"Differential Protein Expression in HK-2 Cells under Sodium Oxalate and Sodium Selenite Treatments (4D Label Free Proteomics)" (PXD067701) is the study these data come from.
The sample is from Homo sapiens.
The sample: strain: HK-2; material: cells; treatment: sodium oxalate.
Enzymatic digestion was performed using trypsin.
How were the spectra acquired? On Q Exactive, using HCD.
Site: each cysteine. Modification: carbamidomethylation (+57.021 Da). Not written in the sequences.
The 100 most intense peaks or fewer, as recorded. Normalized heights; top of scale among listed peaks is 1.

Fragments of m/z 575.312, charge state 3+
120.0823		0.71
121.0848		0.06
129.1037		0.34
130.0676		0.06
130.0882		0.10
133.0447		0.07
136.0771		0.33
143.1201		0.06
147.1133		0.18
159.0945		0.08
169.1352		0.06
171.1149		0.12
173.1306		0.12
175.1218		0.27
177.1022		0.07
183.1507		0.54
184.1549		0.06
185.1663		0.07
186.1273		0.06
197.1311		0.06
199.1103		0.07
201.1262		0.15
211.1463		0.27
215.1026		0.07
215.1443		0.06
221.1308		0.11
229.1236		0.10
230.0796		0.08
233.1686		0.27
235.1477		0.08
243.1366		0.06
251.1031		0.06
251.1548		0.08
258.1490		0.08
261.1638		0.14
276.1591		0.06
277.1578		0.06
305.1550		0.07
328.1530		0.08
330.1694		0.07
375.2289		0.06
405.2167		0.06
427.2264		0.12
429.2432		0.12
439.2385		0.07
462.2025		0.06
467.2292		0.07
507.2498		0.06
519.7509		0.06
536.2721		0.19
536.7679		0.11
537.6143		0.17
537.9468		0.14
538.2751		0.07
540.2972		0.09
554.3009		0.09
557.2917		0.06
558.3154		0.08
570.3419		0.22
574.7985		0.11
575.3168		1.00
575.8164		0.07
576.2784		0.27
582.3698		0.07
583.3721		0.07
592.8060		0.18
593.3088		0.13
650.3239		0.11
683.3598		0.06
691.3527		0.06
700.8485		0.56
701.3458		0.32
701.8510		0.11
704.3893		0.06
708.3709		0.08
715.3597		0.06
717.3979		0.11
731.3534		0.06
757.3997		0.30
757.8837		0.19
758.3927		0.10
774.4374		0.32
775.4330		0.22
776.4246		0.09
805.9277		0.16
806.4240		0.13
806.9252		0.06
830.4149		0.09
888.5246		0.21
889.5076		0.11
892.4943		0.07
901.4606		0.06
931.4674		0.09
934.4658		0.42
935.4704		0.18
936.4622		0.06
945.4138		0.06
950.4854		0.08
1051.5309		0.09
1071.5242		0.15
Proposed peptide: LPITDLHCGFGGPLAR
Chance of being right: 99%
Modified residues: only the fixed ones
Elemental formula: C77H122N22O21S
Cleavages seen: 10 of 15
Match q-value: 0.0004
Species: Homo sapiens
Observed mass: 1722.914 Da
Assigned peaks:
120.0823: imm F
700.8485: y13(2+)
183.1507: a2
934.4658: y9
774.4374: y8
701.3458: y13(2+)+i
757.3997: y8-NH3
211.1463: b2
175.1218: y1
570.3419: y6
536.2721: y10(2+)
935.4704: y9+i
592.8060: y11(2+)
537.6143: y15(3+)
1071.5242: y10
537.9468: y15(3+)+i
593.3088: y11(2+)+i
427.2264: internal PITD
650.3239: y12(2+)
701.8510: y13(2+)+2i
950.4854: b8
330.1694: internal ITD
467.2292: internal TDLH
133.0447: imm C(cam)
277.1578: y6-NH3(2+)
121.0848: imm F+i
184.1549: a2+i